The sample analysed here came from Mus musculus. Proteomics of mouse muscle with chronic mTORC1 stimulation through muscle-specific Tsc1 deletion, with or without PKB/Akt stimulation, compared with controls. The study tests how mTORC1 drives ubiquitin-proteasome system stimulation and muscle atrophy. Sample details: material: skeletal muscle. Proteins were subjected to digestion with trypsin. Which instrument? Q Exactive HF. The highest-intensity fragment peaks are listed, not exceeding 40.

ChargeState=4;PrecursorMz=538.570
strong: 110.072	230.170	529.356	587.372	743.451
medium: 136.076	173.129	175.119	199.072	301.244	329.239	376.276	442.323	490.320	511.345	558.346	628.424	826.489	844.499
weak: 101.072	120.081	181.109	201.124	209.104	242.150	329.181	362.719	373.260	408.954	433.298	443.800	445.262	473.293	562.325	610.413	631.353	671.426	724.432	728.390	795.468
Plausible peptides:
1. [TMT6plex]-VLSVDTALSIQAHPNK[TMT6plex] | almost certain, 99%
Modified residues: a TMT 6/10/11-plex tag on the N-terminus and a TMT 6/10/11-plex tag on K16
Explained intensity: 83%
Backbone bonds with an ion: 12 of 15
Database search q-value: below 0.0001
From protein: Mannose-6-phosphate isomerase (Mpi, Q924M7)
Observed mass: 2150.251 Da
Order taken from the database: A7-L8, S9-Q11
Ions assigned: [(101.072, "Q immonium"), (110.072, "H immonium"), (173.129, "internal LS-CO"), (181.109, "internal AH-CO"), (201.124, "internal LS"), (209.104, "internal AH"), (230.170, "tag ion"), (242.150, "y4^3"), (301.244, "a1"), (329.181, "internal SIQ"), (329.239, "b1"), (362.719, "y4^2"), (376.276, "y1"), (442.323, "b2"), (473.293, "y2-NH3"), (490.320, "y2"), (511.345, "b3-H2O"), (529.356, "b3"), (562.325, "y8^2"), (587.372, "y3"), (610.413, "b4-H2O"), (628.424, "b4"), (724.432, "y4"), (743.451, "b5"), (795.468, "y5"), (826.489, "b6-H2O"), (844.499, "b6")]